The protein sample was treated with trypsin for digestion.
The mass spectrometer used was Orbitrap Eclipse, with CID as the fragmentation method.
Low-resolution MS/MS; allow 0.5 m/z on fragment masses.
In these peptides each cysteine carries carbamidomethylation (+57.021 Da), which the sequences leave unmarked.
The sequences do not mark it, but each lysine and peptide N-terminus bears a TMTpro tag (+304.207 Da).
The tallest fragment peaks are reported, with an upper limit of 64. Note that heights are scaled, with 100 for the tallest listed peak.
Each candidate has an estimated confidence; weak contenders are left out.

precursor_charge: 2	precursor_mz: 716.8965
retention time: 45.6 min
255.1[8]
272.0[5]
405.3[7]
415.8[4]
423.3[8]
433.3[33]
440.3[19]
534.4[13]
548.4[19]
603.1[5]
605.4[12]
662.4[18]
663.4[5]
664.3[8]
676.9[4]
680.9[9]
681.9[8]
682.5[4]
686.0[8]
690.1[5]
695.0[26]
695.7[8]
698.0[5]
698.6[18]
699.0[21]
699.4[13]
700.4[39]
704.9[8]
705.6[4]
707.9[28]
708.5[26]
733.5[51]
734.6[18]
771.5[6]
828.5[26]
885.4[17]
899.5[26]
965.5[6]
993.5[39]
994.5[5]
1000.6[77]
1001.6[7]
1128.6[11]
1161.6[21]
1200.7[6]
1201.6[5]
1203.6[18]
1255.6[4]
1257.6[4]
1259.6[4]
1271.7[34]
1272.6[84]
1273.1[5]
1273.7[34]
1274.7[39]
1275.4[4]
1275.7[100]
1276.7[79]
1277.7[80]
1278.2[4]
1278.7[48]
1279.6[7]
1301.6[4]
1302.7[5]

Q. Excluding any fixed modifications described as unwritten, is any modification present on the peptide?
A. No.

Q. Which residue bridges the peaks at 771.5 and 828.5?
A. Observed difference: 57.0. Matching residue: glycine (G). Residue mass: 57.0.

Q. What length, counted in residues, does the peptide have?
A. It has 11 residues.

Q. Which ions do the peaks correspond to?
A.
  440.3 y4
  700.4 y6
  771.5 y7
  828.5 y8
  899.5 y9
  1000.6 y10
  433.3 b1
  534.4 b2
  605.4 b3
  662.4 b4
  733.5 b5
  993.5 b7
  1161.6 b9
  255.1 y2-NH3
  423.3 y4-NH3
  682.5 y6-H2O
  405.3 a1
  965.5 a7
  707.9 precursor-H2O(2+)
  663.4 b4 M+1
  734.6 b5 M+1
  994.5 b7 M+1
  1001.6 y10 M+1

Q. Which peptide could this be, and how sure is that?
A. QTAGAPYPAPR 99%

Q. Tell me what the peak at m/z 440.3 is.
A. Ion: y4. m/z: 440.3. Corresponds to the last 4 residues (PAPR), charge 1+.

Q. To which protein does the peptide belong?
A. Enoyl-CoA hydratase [isoleucine degradation] (KY5_7098, A0A291QKS7), residues 247 to 257.

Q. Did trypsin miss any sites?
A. No.